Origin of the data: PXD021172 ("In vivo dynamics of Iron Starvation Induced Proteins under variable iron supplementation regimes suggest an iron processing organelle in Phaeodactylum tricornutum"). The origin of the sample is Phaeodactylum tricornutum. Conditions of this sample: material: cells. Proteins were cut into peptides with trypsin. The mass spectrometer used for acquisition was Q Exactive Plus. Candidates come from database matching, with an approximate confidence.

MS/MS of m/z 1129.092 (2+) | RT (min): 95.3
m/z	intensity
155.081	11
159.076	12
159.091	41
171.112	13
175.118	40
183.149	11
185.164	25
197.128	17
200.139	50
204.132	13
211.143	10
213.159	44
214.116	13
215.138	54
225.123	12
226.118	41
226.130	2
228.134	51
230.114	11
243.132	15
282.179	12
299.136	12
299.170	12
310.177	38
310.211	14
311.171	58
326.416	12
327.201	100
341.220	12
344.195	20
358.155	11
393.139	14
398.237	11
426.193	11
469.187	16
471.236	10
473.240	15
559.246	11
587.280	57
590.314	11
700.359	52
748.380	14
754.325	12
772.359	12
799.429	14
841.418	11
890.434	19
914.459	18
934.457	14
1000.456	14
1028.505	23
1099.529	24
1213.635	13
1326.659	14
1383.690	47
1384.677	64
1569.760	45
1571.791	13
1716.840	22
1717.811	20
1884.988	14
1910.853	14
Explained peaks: y2 = 310.177, y3 = 473.240, y4 = 587.280, y5 = 700.359, y6 = 799.429, y7 = 914.459, y8 = 1028.505, y9 = 1099.529, y11 = 1326.659, y12 = 1383.690, y13 = 1569.760, y14 = 1716.840, b2 = 213.159, b3 = 327.201, a2 = 185.164, int LT-H2O = 197.128, int NL-CO = 200.139, int VN = 214.116, int LT = 215.138, int NL = 228.134, int NLA = 299.170, int WGNL = 471.236, immonium W = 159.091
Top hit: IVNLTFWGNLANDVINYYK
Assignment confidence: 99%
Other contenders: none in contention
Matched intensity: 55%; Backbone bonds with an ion: 14 of 18; Source protein: Single-stranded DNA-binding protein (ycf41, A0A6B9XN38); Neutral mass: 2256.169 Da